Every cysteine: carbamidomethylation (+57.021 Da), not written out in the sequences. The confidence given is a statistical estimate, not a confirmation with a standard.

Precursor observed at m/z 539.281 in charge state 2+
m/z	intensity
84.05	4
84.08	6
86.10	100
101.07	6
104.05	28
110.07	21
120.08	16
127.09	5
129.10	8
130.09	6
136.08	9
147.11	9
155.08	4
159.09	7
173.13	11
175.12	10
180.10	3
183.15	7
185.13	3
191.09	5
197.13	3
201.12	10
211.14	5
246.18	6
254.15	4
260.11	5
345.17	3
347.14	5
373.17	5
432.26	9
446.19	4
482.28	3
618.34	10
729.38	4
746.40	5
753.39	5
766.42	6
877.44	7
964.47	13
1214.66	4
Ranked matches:
- LSMQWWVK - 99%
Explained intensity: 70%
Bond coverage: 7 of 7
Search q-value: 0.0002
From protein: Valine--tRNA ligase (valS, A0ABY3Z8G7)
What each peak is:
* 84.05 = imm(Q-NH3)
* 84.08 = imm(K-NH3)
* 86.10 = imm(L/I)
* 101.07 = imm(Q)
* 104.05 = imm(M)
* 129.10 = y1-H2O
* 130.09 = y1-NH3
* 147.11 = y1
* 159.09 = imm(W)
* 173.13 = a2
* 201.12 = b2
* 246.18 = y2
* 260.11 = MQ internal
* 345.17 = WW-CO internal
* 347.14 = SMQ internal
* 373.17 = WW internal
* 432.26 = y3
* 446.19 = MQW internal
* 618.34 = y4
* 729.38 = y5-NH3
* 746.40 = y5
* 877.44 = y6
* 964.47 = y7

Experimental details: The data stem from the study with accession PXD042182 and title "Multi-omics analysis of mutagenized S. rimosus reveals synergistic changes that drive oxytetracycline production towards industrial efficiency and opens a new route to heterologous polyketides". The sample originates from Streptomyces rimosus subsp. rimosus. Sample details: material: cells. Cleavage enzyme: trypsin. Acquisition was done on Q Exactive HF. The peak lists were processed by MaxQuant, which moves fragments of known charge to their 1+ m/z.